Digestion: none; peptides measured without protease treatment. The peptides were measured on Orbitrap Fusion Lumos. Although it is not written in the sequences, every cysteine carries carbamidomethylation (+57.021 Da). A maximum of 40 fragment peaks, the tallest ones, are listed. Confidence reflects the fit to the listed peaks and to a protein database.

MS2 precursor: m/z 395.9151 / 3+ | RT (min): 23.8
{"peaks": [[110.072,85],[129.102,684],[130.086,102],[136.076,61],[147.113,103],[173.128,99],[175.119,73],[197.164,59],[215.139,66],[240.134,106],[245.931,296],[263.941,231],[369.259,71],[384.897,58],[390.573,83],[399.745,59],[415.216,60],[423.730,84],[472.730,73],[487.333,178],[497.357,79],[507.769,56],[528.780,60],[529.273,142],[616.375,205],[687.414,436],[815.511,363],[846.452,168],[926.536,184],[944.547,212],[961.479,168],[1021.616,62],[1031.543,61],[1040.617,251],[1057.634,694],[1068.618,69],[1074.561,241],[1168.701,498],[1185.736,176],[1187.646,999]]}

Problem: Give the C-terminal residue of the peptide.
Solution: Lysine, K.

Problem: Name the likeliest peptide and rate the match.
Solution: {"KLEKAEARLK": 0.99}

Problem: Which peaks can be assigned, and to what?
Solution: 129.102 -> y1-H2O | 130.086 -> y1-NH3 | 147.113 -> y1 | 399.745 -> y7-NH3^2+ | 487.333 -> y4 | 616.375 -> y5 | 687.414 -> y6 | 815.511 -> y7 | 926.536 -> b8 | 944.547 -> y8 | 1021.616 -> b9-H2O | 1040.617 -> y9-NH3 | 1057.634 -> y9

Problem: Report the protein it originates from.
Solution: ATP-binding cassette sub-family F member 3 (ABCF3, Q9NUQ8), residues 122 to 131.

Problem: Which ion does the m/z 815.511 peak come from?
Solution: Ion: y7. m/z: 815.511. Corresponds to the last 7 residues (KAEARLK), charge 1+.

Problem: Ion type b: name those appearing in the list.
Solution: b8.

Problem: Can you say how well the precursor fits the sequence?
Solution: With a calculated m/z of 395.9153, the error comes to -0.5 ppm.